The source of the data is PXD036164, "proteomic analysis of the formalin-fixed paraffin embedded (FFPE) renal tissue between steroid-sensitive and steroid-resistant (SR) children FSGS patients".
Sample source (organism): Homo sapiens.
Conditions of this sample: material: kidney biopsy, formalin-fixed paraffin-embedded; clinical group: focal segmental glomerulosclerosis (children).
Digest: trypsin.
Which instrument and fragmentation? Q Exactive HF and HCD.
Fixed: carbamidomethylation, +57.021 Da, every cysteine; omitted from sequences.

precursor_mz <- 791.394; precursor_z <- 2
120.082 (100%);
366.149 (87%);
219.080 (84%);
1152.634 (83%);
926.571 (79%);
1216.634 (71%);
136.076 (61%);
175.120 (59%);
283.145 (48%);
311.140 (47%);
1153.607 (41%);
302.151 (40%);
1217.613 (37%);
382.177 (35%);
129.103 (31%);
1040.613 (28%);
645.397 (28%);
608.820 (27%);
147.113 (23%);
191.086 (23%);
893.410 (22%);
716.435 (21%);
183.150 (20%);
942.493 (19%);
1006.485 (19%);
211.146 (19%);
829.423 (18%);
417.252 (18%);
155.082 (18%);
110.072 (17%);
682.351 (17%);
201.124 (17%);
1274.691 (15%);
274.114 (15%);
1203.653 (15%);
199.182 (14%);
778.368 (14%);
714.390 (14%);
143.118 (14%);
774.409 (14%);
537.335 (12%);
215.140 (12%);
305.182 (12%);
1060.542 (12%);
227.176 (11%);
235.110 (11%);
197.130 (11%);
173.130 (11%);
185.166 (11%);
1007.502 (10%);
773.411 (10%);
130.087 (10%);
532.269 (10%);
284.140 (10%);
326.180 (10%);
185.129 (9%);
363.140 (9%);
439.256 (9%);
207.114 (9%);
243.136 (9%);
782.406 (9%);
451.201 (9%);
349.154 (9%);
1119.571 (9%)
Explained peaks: 175.120 y1, 417.252 y3, 532.269 y4, 778.368 y6, 893.410 y7, 1006.485 y8, 1119.571 y9, 1216.634 y10, 608.820 y10^2+, 682.351 y11^2+, 219.080 b2, 366.149 b3, 942.493 y8-64, 1152.634 y10-64, 155.082 b2-64, 302.151 b3-64, 191.086 a2, 439.256 internal PLLD, 120.082 Imm-F
Peptide call: M(+15.99)AFPLLDM(+15.99)VDLER
How sure: 99%
Lower-ranked matches: none
PTMs: oxidation on M1 and oxidation on M8
Bond coverage: 9 of 12
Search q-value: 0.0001
Taxon: Homo sapiens
Precursor neutral mass: 1580.773 Da